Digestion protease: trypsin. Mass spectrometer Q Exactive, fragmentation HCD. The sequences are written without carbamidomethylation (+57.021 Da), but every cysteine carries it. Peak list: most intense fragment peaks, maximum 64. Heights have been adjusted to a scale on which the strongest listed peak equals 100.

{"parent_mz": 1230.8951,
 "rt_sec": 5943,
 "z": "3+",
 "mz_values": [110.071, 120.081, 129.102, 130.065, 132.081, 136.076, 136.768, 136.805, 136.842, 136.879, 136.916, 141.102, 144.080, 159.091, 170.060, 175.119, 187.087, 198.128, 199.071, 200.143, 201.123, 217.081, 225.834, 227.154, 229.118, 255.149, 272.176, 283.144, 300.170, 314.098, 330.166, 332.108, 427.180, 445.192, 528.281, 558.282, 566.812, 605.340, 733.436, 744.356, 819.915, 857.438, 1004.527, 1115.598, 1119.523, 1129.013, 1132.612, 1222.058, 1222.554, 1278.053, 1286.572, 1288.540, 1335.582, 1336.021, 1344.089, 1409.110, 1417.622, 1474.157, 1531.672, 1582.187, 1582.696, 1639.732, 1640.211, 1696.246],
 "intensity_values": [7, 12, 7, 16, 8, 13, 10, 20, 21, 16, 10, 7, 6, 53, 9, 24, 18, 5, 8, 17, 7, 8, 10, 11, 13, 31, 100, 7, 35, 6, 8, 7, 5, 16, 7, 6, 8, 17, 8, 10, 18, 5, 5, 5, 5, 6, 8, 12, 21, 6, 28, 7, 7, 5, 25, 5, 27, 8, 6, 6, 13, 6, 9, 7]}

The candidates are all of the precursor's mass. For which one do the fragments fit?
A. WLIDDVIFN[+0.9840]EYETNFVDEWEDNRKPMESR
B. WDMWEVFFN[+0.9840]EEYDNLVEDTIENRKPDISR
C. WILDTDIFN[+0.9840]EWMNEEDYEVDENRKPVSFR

WILDTDIFN[+0.9840]EWMNEEDYEVDENRKPVSFR, candidate C. Counting the matched b and y ions gives 6 for A, 1 for B and 21 for C.

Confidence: high, 99%
Assigned peaks: 120.081 = immonium F, 136.076 = immonium Y, 159.091 = immonium W, 175.119 = y1, 199.071 = int DT-H2O, 201.123 = int LD-CO, 217.081 = int DT, 229.118 = int LD, 272.176 = a2, 300.170 = b2, 314.098 = int DTD-H2O, 330.166 = int LDT, 332.108 = int DTD, 445.192 = int LDTD, 528.281 = b4, 566.812 = y9++, 605.340 = y5, 733.436 = y6, 744.356 = b6, 819.915 = y13++, 857.438 = b7, 1115.598 = y9-NH3, 1119.523 = b9, 1129.013 = y18++, 1132.612 = y9, 1222.058 = y19++, 1222.554 = y19++ isotope, 1278.053 = y20-NH3++, 1286.572 = y20++, 1335.582 = y21-NH3++, 1344.089 = y21++, 1409.110 = y22-NH3++, 1417.622 = y22++, 1474.157 = y23++, 1531.672 = y24++, 1582.187 = y25++, 1582.696 = y25++ isotope, 1639.732 = y26++, 1696.246 = y27++